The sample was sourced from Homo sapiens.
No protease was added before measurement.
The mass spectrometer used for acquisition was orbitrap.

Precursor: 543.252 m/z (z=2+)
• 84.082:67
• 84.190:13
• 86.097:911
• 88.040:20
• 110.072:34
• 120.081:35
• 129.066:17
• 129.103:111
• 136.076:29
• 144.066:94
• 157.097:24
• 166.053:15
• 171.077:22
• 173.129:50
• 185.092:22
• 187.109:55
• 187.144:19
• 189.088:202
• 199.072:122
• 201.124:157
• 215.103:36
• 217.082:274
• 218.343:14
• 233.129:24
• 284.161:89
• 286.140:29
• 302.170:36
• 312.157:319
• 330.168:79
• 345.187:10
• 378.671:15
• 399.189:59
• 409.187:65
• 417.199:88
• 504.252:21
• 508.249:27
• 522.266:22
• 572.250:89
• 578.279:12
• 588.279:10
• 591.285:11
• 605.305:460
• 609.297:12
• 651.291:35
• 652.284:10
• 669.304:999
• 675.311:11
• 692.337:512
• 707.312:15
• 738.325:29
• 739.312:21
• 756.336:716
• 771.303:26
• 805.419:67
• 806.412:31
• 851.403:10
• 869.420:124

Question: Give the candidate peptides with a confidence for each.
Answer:
  DTISPYSRM[Oxidation], 99%

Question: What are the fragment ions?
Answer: 86.10 is Imm-L/I | 88.04 is a1 | 136.08 is Imm-Y | 157.10 is int SP-CO | 166.05 is y1 | 173.13 is int IS-CO | 185.09 is int SP | 189.09 is a2 | 199.07 is b2-H2O | 201.12 is int IS | 217.08 is b2 | 302.17 is a3 | 312.16 is b3-H2O | 330.17 is b3 | 345.19 is y3-CH4SO | 378.67 is y6++ | 399.19 is b4-H2O | 409.19 is y3 | 417.20 is b4 | 508.25 is y4-CH4SO | 572.25 is y4 | 605.31 is y5-CH4SO | 651.29 is y5-H2O | 652.28 is y5-NH3 | 669.30 is y5 | 692.34 is y6-CH4SO | 738.33 is y6-H2O | 739.31 is y6-NH3 | 756.34 is y6 | 805.42 is y7-CH4SO | 851.40 is y7-H2O | 869.42 is y7

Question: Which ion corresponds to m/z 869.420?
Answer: m/z 869.420 = y7; the last 7 residues (ISPYSRM), charge 1+.